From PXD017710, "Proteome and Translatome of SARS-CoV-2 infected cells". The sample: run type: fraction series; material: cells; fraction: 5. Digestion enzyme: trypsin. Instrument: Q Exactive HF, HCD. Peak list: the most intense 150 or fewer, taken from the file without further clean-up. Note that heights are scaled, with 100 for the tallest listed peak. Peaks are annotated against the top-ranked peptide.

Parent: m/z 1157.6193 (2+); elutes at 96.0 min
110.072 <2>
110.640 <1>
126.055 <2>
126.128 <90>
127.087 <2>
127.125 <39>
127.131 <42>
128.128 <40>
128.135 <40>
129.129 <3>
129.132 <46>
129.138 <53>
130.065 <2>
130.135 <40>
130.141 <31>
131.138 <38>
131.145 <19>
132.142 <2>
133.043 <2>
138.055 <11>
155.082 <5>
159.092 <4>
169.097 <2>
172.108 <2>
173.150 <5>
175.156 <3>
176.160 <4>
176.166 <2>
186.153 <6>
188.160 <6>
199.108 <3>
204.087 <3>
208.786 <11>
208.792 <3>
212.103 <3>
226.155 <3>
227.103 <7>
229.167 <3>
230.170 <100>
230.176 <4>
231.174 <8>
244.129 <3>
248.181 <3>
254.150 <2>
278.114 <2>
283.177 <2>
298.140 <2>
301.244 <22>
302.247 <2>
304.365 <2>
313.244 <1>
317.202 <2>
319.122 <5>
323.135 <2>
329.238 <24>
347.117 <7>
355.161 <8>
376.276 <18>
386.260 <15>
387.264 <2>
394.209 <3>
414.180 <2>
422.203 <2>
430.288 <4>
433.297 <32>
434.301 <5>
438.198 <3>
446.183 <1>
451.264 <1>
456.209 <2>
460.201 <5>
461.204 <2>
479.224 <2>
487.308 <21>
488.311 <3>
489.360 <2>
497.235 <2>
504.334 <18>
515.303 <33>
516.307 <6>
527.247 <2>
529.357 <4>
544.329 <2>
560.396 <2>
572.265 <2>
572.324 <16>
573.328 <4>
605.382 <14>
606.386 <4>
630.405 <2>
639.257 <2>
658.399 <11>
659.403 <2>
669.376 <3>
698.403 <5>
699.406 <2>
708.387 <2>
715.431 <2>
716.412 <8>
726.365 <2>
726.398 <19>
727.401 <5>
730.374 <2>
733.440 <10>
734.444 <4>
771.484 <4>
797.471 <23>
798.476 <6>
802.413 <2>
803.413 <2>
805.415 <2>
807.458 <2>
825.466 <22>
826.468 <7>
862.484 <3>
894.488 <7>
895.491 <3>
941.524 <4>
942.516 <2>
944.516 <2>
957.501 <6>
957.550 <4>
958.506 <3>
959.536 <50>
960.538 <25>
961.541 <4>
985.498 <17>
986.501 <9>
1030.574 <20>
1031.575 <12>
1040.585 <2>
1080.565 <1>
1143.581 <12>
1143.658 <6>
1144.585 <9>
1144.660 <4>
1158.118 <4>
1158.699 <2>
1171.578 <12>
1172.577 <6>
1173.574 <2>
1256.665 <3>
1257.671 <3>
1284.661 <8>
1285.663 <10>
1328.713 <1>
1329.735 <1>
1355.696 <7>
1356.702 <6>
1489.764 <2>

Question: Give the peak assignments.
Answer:
376.276	y1
433.297	y2
504.334	y3
605.382	y4
733.440	y5
862.484	y6
959.536	y7
1030.574	y8
1143.658	y9
1329.735	y10
1489.764	y11
329.238	b1
386.260	b2
515.303	b3
572.324	b4
669.376	b5
726.398	b6
825.466	b7
985.498	b8
1171.578	b9
1284.661	b10
1355.696	b11
715.431	y5-H2O
716.412	y5-NH3
941.524	y7-H2O
942.516	y7-NH3
708.387	b6-H2O
807.458	b7-H2O
301.244	a1
487.308	a3
544.329	a4
698.403	a6
797.471	a7
957.501	a8
1143.581	a9
1256.665	a10
127.087	internal GP-CO
155.082	internal GP
169.097	internal AP
199.108	internal PE-CO
212.103	internal GPG
227.103	internal PE
254.150	internal PGV
298.140	internal APE
319.122	internal C(cam)W-CO
347.117	internal C(cam)W
355.161	internal PEQ
414.180	internal PGVC(cam)
446.183	internal VC(cam)W
456.209	internal PEQT
460.201	internal C(cam)WL
527.247	internal PEQTA
133.043	imm. C(cam)
159.092	imm. W
230.170	intact tag
126.128	reporter
127.125	reporter
127.131	reporter
128.128	reporter
128.135	reporter
129.129	reporter
129.132	reporter
129.138	reporter
130.135	reporter
130.141	reporter
131.138	reporter
131.145	reporter
132.142	reporter M+1
231.174	intact tag M+1
302.247	a1 M+1
387.264	b2 M+1
434.301	y2 M+1
461.204	internal C(cam)WL M+1
488.311	a3 M+1
516.307	b3 M+1
573.328	b4 M+1
606.386	y4 M+1
699.406	a6 M+1
727.401	b6 M+1
734.444	y5 M+1
798.476	a7 M+1
826.468	b7 M+1
958.506	a8 M+1
960.538	y7 M+1
961.541	y7 M+2
986.501	b8 M+1
1031.575	y8 M+1
1144.585	a9 M+1
1144.660	y9 M+1
1172.577	b9 M+1
1173.574	b9 M+2
1257.671	a10 M+1
1285.663	b10 M+1
1356.702	b11 M+1

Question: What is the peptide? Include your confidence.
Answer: (tmt)-VGEGPGVC(cam)WLAPEQTAGK(tmt) (almost certain, 99%)